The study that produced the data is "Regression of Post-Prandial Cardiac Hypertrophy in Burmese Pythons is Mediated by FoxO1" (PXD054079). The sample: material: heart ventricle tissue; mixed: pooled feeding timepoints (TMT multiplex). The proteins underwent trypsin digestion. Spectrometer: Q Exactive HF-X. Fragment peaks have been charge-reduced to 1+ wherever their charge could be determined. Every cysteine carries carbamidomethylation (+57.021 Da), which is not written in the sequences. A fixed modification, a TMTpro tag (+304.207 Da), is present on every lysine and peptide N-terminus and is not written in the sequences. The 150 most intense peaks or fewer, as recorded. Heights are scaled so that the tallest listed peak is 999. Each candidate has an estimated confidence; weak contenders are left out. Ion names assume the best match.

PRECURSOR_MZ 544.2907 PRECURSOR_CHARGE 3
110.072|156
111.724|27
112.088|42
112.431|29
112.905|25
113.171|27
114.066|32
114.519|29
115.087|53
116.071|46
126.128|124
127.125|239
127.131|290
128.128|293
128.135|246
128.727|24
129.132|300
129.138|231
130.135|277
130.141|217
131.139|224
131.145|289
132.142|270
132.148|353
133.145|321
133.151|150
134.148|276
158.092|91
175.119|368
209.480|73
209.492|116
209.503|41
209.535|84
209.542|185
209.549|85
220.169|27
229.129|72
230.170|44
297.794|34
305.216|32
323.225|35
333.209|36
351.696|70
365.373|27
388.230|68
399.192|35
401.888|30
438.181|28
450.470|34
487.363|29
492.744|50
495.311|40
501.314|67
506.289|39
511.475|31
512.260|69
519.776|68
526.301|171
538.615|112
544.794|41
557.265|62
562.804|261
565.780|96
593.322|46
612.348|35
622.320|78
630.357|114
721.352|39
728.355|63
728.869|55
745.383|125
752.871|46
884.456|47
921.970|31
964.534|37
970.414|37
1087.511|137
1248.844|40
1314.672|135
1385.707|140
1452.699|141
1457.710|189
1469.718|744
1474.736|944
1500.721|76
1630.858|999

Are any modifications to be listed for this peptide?
No modification to report.

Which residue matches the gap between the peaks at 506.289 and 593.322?
The gap comes to 87.033. The residue that fits is serine (S), residue mass 87.032.

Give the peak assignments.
[(175.119, "y1"), (388.230, "y4"), (501.314, "y5"), (630.357, "y6"), (745.383, "y7"), (519.776, "y9²⁺"), (506.289, "b2"), (593.322, "b3"), (565.780, "b7²⁺"), (622.320, "b8²⁺"), (1314.672, "b9"), (1385.707, "b10"), (728.869, "b11²⁺"), (158.092, "y1-NH3"), (229.129, "y2-NH3"), (612.348, "y6-H2O"), (728.355, "y7-NH3"), (884.456, "y8-NH3"), (492.744, "b6-NH3²⁺"), (557.265, "b7-NH3²⁺"), (538.615, "precursor-NH3³⁺"), (1630.858, "precursor"), (110.072, "imm(H)"), (112.088, "imm(R-NH3)"), (305.216, "cleaved tag"), (126.128, "tag reporter"), (127.125, "tag reporter"), (127.131, "tag reporter"), (128.128, "tag reporter"), (128.135, "tag reporter"), (129.132, "tag reporter"), (129.138, "tag reporter"), (130.135, "tag reporter"), (130.141, "tag reporter"), (131.139, "tag reporter"), (131.145, "tag reporter"), (132.142, "tag reporter"), (132.148, "tag reporter"), (133.145, "tag reporter"), (133.151, "tag reporter"), (134.148, "tag reporter")]

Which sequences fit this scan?
1. SNSHRDEIAAAR (99%)

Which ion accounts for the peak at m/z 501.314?
m/z 501.314 = y5; the last 5 residues (IAAAR), charge 1+.